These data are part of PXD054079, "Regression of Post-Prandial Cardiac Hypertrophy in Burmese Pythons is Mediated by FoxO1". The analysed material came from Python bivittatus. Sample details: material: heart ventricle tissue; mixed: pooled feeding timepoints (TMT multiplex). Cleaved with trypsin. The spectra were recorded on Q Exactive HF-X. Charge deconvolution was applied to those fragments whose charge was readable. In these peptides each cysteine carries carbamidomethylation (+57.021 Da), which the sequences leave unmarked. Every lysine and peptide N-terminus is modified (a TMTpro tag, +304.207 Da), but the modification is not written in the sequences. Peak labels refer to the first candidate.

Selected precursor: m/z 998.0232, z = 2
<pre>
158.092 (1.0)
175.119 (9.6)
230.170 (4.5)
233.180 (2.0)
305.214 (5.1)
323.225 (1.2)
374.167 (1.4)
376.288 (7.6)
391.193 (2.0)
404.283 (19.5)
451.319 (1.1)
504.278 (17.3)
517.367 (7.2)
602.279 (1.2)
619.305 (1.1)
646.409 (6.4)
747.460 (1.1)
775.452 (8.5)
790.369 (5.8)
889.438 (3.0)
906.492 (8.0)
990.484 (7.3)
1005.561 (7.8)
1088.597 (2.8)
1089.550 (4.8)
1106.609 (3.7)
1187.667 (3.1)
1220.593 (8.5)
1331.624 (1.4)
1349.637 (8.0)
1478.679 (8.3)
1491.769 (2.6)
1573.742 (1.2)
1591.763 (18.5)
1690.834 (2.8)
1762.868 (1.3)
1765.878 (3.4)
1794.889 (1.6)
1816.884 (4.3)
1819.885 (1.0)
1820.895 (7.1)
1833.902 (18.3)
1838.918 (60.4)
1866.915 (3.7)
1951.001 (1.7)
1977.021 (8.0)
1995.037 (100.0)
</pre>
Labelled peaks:
- y1, 175.119
- y3, 391.193
- y4, 504.278
- y5, 619.305
- y7, 790.369
- y8, 889.438
- y9, 990.484
- y10, 1089.550
- y11, 1220.593
- y12, 1349.637
- y13, 1478.679
- y14, 1591.763
- b1, 404.283
- b2, 517.367
- b3, 646.409
- b4, 775.452
- b5, 906.492
- b6, 1005.561
- b7, 1106.609
- b11, 1491.769
- y1-NH3, 158.092
- y3-NH3, 374.167
- y5-NH3, 602.279
- y12-H2O, 1331.624
- y14-H2O, 1573.742
- b7-H2O, 1088.597
- b8-H2O, 1187.667
- a1, 376.288
- a4, 747.460
- p, 1995.037
- intact tag, 305.214
Best candidate: VLEEMVTVGNDISER
Estimated probability: 99%
Elemental formula: C78[13C]7H144N20[15N]2O30S
Theoretical neutral mass: 1994.0315 Da
Mass error: +0.2 ppm
Intensity explained: 70%
Bonds covered: 12 of 14
Protein's organism: Python bivittatus
Neutral mass: 1994.032 Da
Order taken from the database: G9-N10, S13-E14